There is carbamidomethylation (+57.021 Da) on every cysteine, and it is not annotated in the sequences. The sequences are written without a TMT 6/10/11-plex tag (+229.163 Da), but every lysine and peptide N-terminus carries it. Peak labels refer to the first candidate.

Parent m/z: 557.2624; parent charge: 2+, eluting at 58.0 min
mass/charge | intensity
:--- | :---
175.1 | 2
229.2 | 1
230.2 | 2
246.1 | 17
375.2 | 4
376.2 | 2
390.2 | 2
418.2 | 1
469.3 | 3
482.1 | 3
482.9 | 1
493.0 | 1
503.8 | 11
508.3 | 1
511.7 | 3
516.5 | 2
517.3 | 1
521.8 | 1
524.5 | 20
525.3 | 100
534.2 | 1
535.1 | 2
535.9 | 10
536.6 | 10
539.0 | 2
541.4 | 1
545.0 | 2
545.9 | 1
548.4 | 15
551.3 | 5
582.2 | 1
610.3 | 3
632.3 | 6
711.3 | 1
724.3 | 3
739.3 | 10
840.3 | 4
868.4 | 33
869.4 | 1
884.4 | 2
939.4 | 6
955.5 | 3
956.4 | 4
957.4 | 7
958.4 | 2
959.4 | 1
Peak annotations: 175.1 [y(1)] | 246.1 [y(2)] | 375.2 [y(3)] | 724.3 [y(6)] | 390.2 [b(1)] | 610.3 [b(3)] | 739.3 [b(4)] | 868.4 [b(5)] | 939.4 [b(6)] | 840.3 [a(5)] | 548.4 [prec-18^2+] | 869.4 [b(5) 13C]
Best match: CGYEEAR
Chance of being right: 98%
Monoisotopic mass: 1112.5123 Da
Mass error: -1.9 ppm
Explained intensity: 31%
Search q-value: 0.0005
Source protein: Methionine--tRNA ligase, cytoplasmic (Mars1, D3Z941)
Position in protein: 410-416
Species: Rattus norvegicus
Specificity: one end was not made by the enzyme
Stretches of unproven order: G2-Y3

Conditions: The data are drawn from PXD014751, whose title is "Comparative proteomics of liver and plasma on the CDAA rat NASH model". Species sampled: Rattus norvegicus. Sample conditions: strain: Han Wistar (RjHan:WI); time: 12 weeks on diet; diet: CDAA and CSAA animals mixed in one TMT plex. Enzymatic digestion was performed using trypsin. The instrument in this experiment was Orbitrap Fusion Lumos; ions were fragmented by CID. Low-resolution MS/MS; allow 0.5 m/z on fragment masses.